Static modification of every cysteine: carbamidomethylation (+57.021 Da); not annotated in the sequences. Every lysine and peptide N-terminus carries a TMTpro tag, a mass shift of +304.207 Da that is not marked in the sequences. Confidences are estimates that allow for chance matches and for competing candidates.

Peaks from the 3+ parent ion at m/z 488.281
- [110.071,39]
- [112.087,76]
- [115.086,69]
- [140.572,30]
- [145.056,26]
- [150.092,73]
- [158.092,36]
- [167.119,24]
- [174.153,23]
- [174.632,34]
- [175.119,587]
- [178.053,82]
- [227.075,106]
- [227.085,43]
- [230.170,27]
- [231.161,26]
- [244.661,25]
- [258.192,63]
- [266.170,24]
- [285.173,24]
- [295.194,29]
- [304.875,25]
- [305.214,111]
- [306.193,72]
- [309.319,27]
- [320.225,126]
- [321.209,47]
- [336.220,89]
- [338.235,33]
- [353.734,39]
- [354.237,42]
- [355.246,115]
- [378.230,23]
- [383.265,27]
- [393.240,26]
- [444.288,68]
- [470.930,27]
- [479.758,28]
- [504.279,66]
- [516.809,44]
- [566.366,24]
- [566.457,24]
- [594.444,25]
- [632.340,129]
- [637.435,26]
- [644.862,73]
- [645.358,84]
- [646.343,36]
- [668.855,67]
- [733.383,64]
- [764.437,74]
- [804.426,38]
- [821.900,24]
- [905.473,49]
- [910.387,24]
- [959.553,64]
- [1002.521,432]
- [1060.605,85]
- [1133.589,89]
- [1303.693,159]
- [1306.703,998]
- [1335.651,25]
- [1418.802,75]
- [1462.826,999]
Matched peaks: {"175.119": "y1 +R", "504.279": "y4 +TID", "632.340": "y5 +Q", "733.383": "y6 +T", "804.426": "y7 +A", "905.473": "y8 +T", "1002.521": "y9 +P", "231.161": "b1^2 +R", "959.553": "b6", "1060.605": "b7 +T", "644.862": "b9^2 +ID", "158.092": "y1-NH3", "321.209": "b3-H2O^2", "1462.826": "prec", "112.087": "immonium R-NH3", "305.214": "intact tag", "645.358": "b9^2 M+1"}
Best hit: RPTATQTIDR
Confidence: 99%
Could also be: none close
Modified residues: only the fixed ones
Molecular formula: C55[13C]7H108N18[15N]2O20
Bond coverage: 8 of 9
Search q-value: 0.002
Neutral mass: 1461.821 Da
Order not shown by the fragments: I8-D9

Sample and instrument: Protease for the digest: trypsin. The mass spectrometer was Orbitrap Exploris 480. The peak lists were processed by MaxQuant, which moves fragments of known charge to their 1+ m/z.